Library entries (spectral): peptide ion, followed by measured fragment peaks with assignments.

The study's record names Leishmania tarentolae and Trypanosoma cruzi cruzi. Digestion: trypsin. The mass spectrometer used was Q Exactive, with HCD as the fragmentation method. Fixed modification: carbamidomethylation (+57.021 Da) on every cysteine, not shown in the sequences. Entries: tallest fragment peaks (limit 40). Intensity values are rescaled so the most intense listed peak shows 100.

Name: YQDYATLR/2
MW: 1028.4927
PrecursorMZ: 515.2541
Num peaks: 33
82.043 1
84.045 2 immonium Q-NH3
84.082 1
86.097 2 immonium L/I
91.055 2
97.677 2
101.071 2 immonium Q
119.049 3
120.081 3
129.102 1
136.076 100 immonium Y
147.044 8
158.092 1 y1-NH3
175.119 7 y1
181.063 2
181.097 28
215.139 1 int. TL
244.093 2 int. QD
258.076 2
264.135 1 a2
271.176 2 y2-NH3
275.102 6 b2-NH3
288.203 2 y2
292.129 7 b2
372.224 1 y3-NH3
389.250 5 y3
390.128 2 b3-NH3
407.156 3 b3
460.288 7 y4
623.351 13 y5
738.378 31 y6
849.412 10 y7-NH3
866.436 5 y7
Match probability: 99%

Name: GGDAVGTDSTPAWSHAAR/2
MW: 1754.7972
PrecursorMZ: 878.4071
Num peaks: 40
129.102 6
143.117 5 int. AV-CO
150.738 6
158.093 5 y1-NH3
171.112 8 int. AV
175.118 11 y1
178.054 25
210.025 10
211.009 5
230.077 38 b3
246.156 8 y2
256.092 10
273.119 28 a4
284.124 6
301.114 76 b4
317.192 10 y3
327.168 6
354.177 13
355.161 19
358.133 6
372.188 23 a5
373.175 5 int. VGTD
382.172 4 b5-H2O
400.183 25 b5
454.250 11 y4
540.243 4 b7-H2O
541.286 29 y5
727.361 15 y6
728.355 5 y14²⁺
798.403 6 y7
895.455 83 y8
996.503 14 y9
1083.535 34 y10
1198.561 26 y11
1299.618 19 y12
1300.603 7
1338.612 11 y13-H2O
1356.629 100 y13
1356.956 5
1455.697 11 y14
Match probability: 99%